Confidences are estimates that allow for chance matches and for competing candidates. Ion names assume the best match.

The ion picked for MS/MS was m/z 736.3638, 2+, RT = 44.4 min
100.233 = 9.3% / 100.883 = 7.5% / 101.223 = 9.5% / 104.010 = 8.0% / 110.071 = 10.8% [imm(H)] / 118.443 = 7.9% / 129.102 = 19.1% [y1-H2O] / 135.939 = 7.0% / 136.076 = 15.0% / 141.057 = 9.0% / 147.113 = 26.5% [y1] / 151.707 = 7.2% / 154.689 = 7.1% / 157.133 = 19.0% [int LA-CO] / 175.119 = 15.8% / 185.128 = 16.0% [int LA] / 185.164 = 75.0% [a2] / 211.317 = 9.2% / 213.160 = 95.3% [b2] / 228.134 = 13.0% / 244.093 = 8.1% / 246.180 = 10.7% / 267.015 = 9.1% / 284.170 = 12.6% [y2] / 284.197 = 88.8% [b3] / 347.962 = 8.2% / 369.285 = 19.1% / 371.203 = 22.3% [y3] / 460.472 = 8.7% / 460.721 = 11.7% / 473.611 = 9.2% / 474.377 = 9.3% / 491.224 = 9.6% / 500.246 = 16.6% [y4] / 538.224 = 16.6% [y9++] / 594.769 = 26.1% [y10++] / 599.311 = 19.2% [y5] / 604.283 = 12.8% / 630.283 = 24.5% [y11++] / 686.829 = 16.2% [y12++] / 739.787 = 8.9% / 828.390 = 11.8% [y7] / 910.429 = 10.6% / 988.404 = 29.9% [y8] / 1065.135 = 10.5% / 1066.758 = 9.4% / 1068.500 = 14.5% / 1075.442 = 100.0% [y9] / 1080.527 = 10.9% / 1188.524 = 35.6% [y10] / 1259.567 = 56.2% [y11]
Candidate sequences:
  VLALSC[Carbamidomethyl]NDVESHK: firm, 99%
Modified residues: carbamidomethylation on C6
Monoisotopic mass: 1470.7137 Da
Error: -0.4 ppm
Matched intensity: 71%
Cleavages seen: 11 of 12
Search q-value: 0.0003
Neutral mass: 1470.713 Da

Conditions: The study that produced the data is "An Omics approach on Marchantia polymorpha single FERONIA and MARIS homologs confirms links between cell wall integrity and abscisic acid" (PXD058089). The origin of the sample is Marchantia polymorpha. Recorded for this sample: run type: fraction series; material: thallus with rhizoids; pooled conditions: Tak-1, Tak-2, Mpfer-1, Mpmri-1; extract: strong cation exchange fractionation; fraction: SCX fraction 5. Proteins were subjected to digestion with trypsin. Precursors were fragmented using HCD; instrument: Q Exactive Plus.